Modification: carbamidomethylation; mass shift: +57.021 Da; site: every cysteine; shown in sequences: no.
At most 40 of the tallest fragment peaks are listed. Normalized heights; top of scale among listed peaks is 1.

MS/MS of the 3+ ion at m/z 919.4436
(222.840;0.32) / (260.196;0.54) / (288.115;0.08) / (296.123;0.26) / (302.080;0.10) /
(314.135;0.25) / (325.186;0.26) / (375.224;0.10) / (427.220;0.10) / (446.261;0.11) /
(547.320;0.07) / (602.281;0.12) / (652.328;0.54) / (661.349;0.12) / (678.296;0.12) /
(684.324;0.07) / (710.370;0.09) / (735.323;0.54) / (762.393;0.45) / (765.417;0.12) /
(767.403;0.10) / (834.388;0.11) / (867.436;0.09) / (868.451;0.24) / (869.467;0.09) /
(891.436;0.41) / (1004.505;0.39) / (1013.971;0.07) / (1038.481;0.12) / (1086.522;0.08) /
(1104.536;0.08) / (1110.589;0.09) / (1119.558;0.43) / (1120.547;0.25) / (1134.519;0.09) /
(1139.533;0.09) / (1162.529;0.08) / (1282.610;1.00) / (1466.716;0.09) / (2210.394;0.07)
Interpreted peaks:
- b6, 652.328
- y8, 678.296
- y9, 735.323
- b7, 765.417
- y10, 834.388
- y12, 1038.481
- y13, 1139.533
Matches:
1. [Acetyl]-GEPLNVLMIGTGEYTTGFVGGGASGSDK (90%)
Calculated monoisotopic mass: 2755.3011 Da; Bonds covered: 7 of 27; Organism: Verticillium dahliae

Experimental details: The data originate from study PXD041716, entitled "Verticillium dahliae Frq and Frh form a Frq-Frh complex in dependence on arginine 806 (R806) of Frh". In terms of species, the sample is from Verticillium dahliae JR2. Experimental condition: strain: JR2; material: mycelium; medium: simulated xylem medium; time: 2 days; extract: GFP pull-down eluate. Digestion enzyme: trypsin. Tandem mass spectra were obtained on Q Exactive HF. Fragment m/z values are singly charged equivalents where a charge could be assigned, and as recorded otherwise.